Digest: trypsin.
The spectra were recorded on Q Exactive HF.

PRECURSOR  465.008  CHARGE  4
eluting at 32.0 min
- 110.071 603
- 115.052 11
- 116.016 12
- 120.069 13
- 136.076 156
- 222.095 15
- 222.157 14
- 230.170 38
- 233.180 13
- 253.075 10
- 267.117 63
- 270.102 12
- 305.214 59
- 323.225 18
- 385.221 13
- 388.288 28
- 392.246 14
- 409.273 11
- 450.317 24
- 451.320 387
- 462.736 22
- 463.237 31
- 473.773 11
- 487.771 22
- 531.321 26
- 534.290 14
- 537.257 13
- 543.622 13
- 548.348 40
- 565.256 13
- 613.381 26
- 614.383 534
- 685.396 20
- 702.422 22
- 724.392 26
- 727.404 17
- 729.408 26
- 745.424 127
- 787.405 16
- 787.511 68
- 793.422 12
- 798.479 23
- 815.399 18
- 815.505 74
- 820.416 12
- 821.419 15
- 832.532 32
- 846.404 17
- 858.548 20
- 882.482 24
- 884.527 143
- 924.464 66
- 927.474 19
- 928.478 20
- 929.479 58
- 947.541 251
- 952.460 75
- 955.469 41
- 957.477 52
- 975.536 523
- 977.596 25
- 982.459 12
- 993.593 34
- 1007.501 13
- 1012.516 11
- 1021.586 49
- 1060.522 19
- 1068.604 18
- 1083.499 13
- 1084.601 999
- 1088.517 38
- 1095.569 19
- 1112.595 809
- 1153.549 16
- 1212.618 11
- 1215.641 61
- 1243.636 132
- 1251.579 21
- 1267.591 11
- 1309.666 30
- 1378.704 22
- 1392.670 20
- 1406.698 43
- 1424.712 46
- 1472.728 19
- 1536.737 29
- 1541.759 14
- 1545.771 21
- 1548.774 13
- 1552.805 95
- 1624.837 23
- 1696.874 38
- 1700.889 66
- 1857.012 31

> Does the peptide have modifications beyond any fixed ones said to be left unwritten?
Yes, it bears a TMTpro tag on the N-terminus, carbamidomethylation on C6 and a TMTpro tag on K10.

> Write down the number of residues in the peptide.
Peptide length = 10 residues.

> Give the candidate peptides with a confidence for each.
(tmtpro)-SRPGLC(cam)HMYK(tmtpro), 99%

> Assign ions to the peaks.
m/z 110.071: H immonium
m/z 136.076: Y immonium
m/z 305.214: tag ion
m/z 392.246: b1
m/z 451.320: y1
m/z 531.321: b2-NH3
m/z 548.348: b2
m/z 565.256: internal-PGLC(cam)H
m/z 614.383: y2
m/z 685.396: b4-NH3
m/z 702.422: b4
m/z 745.424: y3
m/z 787.511: a5
m/z 798.479: b5-NH3
m/z 815.505: b5
m/z 882.482: y4
m/z 947.541: a6
m/z 975.536: b6
m/z 1084.601: a7
m/z 1095.569: b7-NH3
m/z 1112.595: b7
m/z 1212.618: y7
m/z 1215.641: a8
m/z 1243.636: b8
m/z 1309.666: y8
m/z 1378.704: a9
m/z 1406.698: b9
m/z 1857.012: parent

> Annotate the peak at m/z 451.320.
It is y1 at m/z 451.320: the last residue (K), charge 1+.

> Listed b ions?
b1, b2, b4, b5, b6, b7, b8 and b9.

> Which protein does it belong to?
Myelin basic protein (Mbp, P02688), residues 76 to 85.